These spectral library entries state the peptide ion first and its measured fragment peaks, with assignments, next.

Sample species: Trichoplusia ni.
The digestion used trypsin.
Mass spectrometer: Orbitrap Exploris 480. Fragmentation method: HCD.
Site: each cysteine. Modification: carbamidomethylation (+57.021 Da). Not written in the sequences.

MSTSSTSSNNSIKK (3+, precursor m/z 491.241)
[129.102,80] [y1-H2O]
[130.087,35] [y1-NH3]
[140.567,11]
[143.082,38]
[146.063,72]
[147.113,44] [y1]
[161.092,40] [internal ST-CO]
[171.077,36] [internal ST-H2O]
[189.087,69] [internal ST]
[191.085,74] [a2]
[216.134,18]
[219.080,28] [b2]
[234.145,68]
[240.098,21]
[244.166,12]
[244.985,13]
[252.812,13]
[258.109,55] [internal STS-H2O]
[275.209,27] [y2]
[276.121,16] [internal STS]
[287.172,33]
[287.195,12]
[302.117,15] [b3-H2O]
[327.131,18]
[439.242,13] [y8²⁺]
[475.416,15]
[476.331,13]
[533.287,18]
[533.779,20]
[576.797,38] [y11²⁺]
[588.017,14]
[589.368,24] [y5]
[627.322,26] [y12²⁺]
[644.313,14]
[653.820,16]
[671.340,18]
[678.268,13]
[696.279,19]
[703.410,23] [y6]
[727.336,14]
[790.441,50] [y7]
[797.381,18]
[812.339,14]
[877.474,100] [y8]
[883.383,14]
[978.521,57] [y9]
[1065.551,30] [y10]
[1152.592,39] [y11]
How sure: 99%

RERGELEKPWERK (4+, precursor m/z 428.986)
[120.081,5]
[129.102,84] [y1-H2O]
[130.086,9] [y1-NH3]
[147.113,9] [y1]
[157.108,5]
[175.119,6]
[205.635,5]
[221.630,6] [b3²⁺]
[240.134,13]
[286.152,8] [b2]
[294.150,11]
[300.664,7] [y4-H2O²⁺]
[303.214,8] [y2]
[304.161,7]
[314.662,30] [b5²⁺]
[329.693,8]
[343.690,46]
[357.205,9]
[358.198,46] [y5²⁺]
[365.868,15] [b9³⁺]
[371.203,18] [b6²⁺]
[386.237,7]
[392.459,5]
[392.707,6]
[392.956,8]
[396.961,69]
[397.212,67]
[400.229,20]
[409.970,5]
[414.223,5]
[414.474,9]
[418.563,16]
[418.897,17]
[420.473,5]
[420.746,33]
[421.238,39]
[421.727,30]
[424.482,12] [parent-H2O⁴⁺]
[424.730,42] [parent-NH3⁴⁺]
[424.980,41] [parent-NH3⁴⁺ M+1]
[432.256,23] [y3]
[434.552,6]
[435.725,55] [b7²⁺]
[444.238,23]
[477.230,6]
[482.247,6] [b4-NH3]
[486.569,7]
[490.241,15]
[491.259,16] [b8-NH3²⁺]
[499.772,100] [b8²⁺]
[509.262,6]
[523.273,7]
[528.946,25]
[540.305,7]
[587.294,19]
[601.309,6] [y4-NH3]
[611.291,9] [b5-NH3]
[618.336,49] [y4]
[669.348,24]
[698.363,6] [y5-NH3]
[702.393,19]
[715.390,50] [y5]
[799.448,19]
[853.415,8] [b7-NH3]
How sure: 99%

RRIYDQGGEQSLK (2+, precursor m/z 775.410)
[129.102,5] [y1-H2O]
[130.086,4] [y1-NH3]
[147.112,7] [y1]
[157.108,2]
[260.197,3] [y2]
[313.210,2] [b2]
[347.229,5] [y3]
[457.278,2] [y4-H2O]
[475.287,6] [y4]
[529.754,2] [b9-NH3²⁺]
[538.268,8] [b9²⁺]
[572.331,2] [b4-NH3]
[588.299,4]
[589.357,4] [b4]
[590.341,3]
[602.296,8] [b10²⁺]
[606.383,8]
[607.370,3]
[623.300,2]
[628.298,3]
[630.811,1]
[631.818,4]
[636.808,6] [b11-H2O²⁺]
[645.813,18] [b11²⁺]
[654.818,7]
[661.353,2] [y6]
[662.360,3]
[679.839,2]
[686.373,3] [b5-H2O]
[687.357,18] [b5-NH3]
[693.346,2] [b12-H2O²⁺]
[697.358,3] [y12²⁺]
[700.325,2]
[702.356,15] [b12²⁺]
[704.384,49] [b5]
[710.869,2]
[711.360,100]
[718.377,3] [y7]
[745.389,3]
[745.884,5]
[754.397,11]
[757.888,6]
[758.386,8]
[760.397,1]
[766.401,33] [parent-H2O²⁺]
[766.895,96] [parent-NH3²⁺]
[815.419,3] [b6-NH3]
[828.420,5] [y8-H2O]
[829.406,16] [y8-NH3]
[846.431,31] [y8]
[929.453,2] [b8-NH3]
[946.487,2] [b8]
[961.454,3] [y9]
[1058.499,5] [b9-NH3]
[1075.530,5] [b9]
[1124.525,2] [y10]
[1186.563,2] [b10-NH3]
[1237.601,3] [y11]
[1255.582,2]
[1273.589,3] [b11-NH3]
[1358.693,2]
[1386.678,2] [b12-NH3]
[1393.709,2] [y12]
[1490.758,2]
How sure: 99%

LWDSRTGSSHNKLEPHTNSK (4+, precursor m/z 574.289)
[129.102,30] [y1-H2O]
[141.102,77]
[147.113,9] [y1]
[159.092,21] [W immonium]
[181.096,8]
[187.086,21]
[194.333,7]
[220.481,9]
[234.145,10] [y2]
[243.146,8] [internal NK]
[272.176,33] [a2]
[298.212,8]
[300.170,17] [b2]
[342.176,56] [y6²⁺]
[348.187,9] [y3]
[400.687,9]
[414.683,10]
[435.713,20]
[449.236,24] [y4]
[471.705,12]
[478.239,11]
[507.725,9]
[527.741,9]
[535.753,22]
[535.937,12]
[536.270,21]
[537.240,7] [internal PHTNS]
[541.763,10]
[541.945,21]
[542.011,14]
[564.746,15]
[564.806,7]
[584.309,9] [y10²⁺]
[586.294,22] [y5]
[592.294,14]
[599.302,12]
[621.645,13]
[621.981,17]
[627.317,45] [y17³⁺]
[628.791,21]
[649.987,9]
[653.647,10]
[656.817,25]
[659.660,17]
[659.985,35]
[665.659,99] [y18³⁺]
[683.347,59] [y6]
[685.338,23] [b12²⁺]
[685.828,9]
[716.010,15]
[721.684,27]
[727.686,100] [y19³⁺]
[732.870,10] [b13-H2O²⁺]
[749.858,30]
[794.383,14] [y7-H2O]
[806.400,17] [b14²⁺]
[812.391,14] [y7]
[824.398,8]
[877.383,13]
[925.476,35] [y8]
[930.485,9]
[1014.436,10]
[1292.354,7]
[2339.396,8]
How sure: 99%